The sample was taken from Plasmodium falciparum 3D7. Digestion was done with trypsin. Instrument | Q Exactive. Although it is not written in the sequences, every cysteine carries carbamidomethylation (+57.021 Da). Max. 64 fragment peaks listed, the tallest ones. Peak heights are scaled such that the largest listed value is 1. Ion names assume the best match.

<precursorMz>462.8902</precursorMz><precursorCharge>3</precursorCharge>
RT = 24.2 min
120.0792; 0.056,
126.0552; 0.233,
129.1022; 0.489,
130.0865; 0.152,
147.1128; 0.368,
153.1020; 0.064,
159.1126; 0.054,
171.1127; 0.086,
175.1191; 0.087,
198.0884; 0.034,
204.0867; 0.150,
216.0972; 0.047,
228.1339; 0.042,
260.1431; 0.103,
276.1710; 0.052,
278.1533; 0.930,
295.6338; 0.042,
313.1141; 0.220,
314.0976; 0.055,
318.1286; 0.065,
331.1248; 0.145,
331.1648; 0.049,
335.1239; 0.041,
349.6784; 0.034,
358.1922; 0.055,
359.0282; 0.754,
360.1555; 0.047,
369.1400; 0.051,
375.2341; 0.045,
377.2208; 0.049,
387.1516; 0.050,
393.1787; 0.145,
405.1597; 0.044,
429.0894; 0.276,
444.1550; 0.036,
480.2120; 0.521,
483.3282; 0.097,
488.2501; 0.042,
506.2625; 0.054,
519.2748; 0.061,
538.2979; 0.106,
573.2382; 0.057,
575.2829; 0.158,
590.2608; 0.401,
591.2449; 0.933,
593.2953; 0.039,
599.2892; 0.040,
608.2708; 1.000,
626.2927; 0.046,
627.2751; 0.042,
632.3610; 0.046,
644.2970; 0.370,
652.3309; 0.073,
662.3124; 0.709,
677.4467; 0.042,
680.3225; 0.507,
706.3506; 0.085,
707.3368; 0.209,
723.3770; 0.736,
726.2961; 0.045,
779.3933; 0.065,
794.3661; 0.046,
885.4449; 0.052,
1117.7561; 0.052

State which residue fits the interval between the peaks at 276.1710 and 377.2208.
Here the gap is 101.0498, a match for threonine (T) with its residue mass of 101.0477.

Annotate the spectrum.
120.0792 -> immonium F | 129.1022 -> y1-H2O | 130.0865 -> y1-NH3 | 147.1128 -> y1 | 198.0884 -> QS-H2O internal | 216.0972 -> QS internal | 228.1339 -> VQ internal | 260.1431 -> y2-H2O | 276.1710 -> b2 | 278.1533 -> y2 | 295.6338 -> y5-H2O^2 | 313.1141 -> QSD-H2O internal | 318.1286 -> TES internal | 331.1248 -> QSD internal | 377.2208 -> b3 | 393.1787 -> y3 | 405.1597 -> TESS internal | 480.2120 -> y4 | 488.2501 -> b4-H2O | 506.2625 -> b4 | 575.2829 -> b5-H2O | 590.2608 -> y5-H2O | 591.2449 -> y5-NH3 | 593.2953 -> b5 | 608.2708 -> y5 | 652.3309 -> a6 | 662.3124 -> b6-H2O | 680.3225 -> b6 | 707.3368 -> y6 | 779.3933 -> b7 | 794.3661 -> y7

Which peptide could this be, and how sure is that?
KFTESSVQSDMK
Confidence: very strong, 99%
Runners-up: nothing close